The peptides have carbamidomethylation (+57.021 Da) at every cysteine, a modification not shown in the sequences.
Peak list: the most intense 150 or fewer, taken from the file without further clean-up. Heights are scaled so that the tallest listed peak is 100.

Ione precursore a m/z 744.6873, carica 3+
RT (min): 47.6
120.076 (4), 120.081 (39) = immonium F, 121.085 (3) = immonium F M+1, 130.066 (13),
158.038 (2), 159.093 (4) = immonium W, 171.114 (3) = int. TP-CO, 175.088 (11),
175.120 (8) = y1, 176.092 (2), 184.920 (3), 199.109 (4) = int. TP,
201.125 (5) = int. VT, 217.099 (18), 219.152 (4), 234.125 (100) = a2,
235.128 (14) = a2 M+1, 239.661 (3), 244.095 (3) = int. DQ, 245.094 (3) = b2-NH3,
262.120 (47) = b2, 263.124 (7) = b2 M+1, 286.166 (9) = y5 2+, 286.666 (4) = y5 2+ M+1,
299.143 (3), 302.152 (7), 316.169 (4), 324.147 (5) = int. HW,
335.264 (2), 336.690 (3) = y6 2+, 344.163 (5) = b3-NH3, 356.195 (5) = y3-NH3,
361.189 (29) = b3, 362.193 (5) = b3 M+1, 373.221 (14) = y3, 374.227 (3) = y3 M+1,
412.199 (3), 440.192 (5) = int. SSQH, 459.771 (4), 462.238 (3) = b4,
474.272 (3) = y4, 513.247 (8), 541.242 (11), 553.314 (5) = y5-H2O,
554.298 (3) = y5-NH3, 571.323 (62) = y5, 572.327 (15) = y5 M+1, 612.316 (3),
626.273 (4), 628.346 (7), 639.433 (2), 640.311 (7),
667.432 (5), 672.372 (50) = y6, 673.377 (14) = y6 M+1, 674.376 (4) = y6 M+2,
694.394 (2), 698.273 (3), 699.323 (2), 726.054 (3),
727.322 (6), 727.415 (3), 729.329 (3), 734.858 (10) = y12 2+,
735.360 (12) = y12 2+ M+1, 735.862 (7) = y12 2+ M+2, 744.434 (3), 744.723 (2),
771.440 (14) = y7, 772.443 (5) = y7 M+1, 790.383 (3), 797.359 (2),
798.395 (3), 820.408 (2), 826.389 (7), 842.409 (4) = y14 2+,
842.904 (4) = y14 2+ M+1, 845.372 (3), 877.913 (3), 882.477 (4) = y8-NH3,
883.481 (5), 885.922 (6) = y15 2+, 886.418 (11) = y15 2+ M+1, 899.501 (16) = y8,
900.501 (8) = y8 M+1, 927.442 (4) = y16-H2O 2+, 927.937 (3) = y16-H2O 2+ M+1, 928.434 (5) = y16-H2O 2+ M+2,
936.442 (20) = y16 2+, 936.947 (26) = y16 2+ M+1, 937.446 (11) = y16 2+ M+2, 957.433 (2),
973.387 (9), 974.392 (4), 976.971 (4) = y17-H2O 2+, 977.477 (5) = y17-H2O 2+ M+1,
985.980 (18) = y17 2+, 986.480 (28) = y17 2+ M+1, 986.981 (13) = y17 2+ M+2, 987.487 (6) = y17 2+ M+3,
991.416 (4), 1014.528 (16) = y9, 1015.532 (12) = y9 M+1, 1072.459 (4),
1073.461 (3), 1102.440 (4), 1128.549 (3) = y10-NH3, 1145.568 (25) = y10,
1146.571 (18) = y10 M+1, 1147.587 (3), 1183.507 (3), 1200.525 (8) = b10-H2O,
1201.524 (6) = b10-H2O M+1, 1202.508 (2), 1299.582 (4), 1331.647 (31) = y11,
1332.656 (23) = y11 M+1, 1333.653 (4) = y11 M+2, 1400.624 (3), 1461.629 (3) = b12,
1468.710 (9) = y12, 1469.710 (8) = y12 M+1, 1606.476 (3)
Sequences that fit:
#1 NFVTSSQHWMDQVTPTPTR - 99%
PTMs: none
Elemental formula: C97H146N28O31S
Mass error: -1.3 ppm
Share of listed intensity explained: 79%
Backbone bonds with an ion: 15 of 18
Source protein: mitogen-activated protein kinase kinase (LOC113494585, A0A7E5VKE0)
Order not shown by the fragments: N1-F2, S6-Q7, P17-T18

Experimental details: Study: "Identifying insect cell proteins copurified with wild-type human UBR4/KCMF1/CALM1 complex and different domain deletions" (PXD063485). The sample is from Trichoplusia ni. Conditions of this sample: strain: High Five cells; material: purified recombinant human UBR4/KCMF1/CALM1 complex with copurified insect proteins; extract: HisTrap affinity and size-exclusion purification. Peptides were generated by digestion with trypsin. Run on Orbitrap Exploris 480, fragmented with HCD.